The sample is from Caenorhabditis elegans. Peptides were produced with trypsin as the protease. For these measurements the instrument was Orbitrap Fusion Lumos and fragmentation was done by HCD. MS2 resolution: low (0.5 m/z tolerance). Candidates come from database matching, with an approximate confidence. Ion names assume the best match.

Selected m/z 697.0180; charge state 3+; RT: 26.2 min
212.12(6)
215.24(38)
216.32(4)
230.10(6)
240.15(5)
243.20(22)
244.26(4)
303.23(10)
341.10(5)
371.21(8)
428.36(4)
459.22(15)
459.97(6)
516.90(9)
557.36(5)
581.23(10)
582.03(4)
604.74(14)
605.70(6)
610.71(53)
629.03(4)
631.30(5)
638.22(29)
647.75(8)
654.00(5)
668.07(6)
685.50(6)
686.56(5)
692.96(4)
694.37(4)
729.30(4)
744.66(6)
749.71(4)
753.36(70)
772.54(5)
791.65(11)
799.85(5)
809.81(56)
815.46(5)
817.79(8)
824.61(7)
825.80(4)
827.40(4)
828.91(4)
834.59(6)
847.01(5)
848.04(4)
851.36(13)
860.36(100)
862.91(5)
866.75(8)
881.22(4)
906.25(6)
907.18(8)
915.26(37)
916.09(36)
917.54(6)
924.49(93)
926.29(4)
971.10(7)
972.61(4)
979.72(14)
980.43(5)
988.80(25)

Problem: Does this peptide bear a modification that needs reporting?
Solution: No reportable modification.

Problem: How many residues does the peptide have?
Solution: Residue count: 17.

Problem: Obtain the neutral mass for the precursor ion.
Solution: With 1.00728 as the proton mass, (m/z − 1.00728) × 3 = 2088.032 Da.

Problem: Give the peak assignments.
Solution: 303.23 y_2 +KR, 917.54 y_7, 459.22 y_7(2+), 516.90 y_8(2+) +D, 581.23 y_9(2+) +E, 638.22 y_10(2+) +L, 753.36 y_12(2+) +DD, 809.81 y_13(2+) +L, 860.36 y_14(2+) +T, 988.80 y_16(2+) +EQ, 243.20 b_2 +LE, 371.21 b_3 +Q, 815.46 b_7, 979.72 y_16-H2O(2+), 215.24 a_2, 851.36 y_14-H2O(2+) or y_14-NH3(2+)

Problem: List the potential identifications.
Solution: LEQTLDDLEDSLEREKR
Confidence: near certain, 99%

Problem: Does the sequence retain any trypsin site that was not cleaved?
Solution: The number of missed sites is 2: after R14 and K16.

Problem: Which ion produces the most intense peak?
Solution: At m/z 860.36: y_14(2+), corresponding to the last 14 residues (TLDDLEDSLEREKR), charge 2+.

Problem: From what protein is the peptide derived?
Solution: Myosin-4 (unc-54, P02566), residues 1036 to 1052.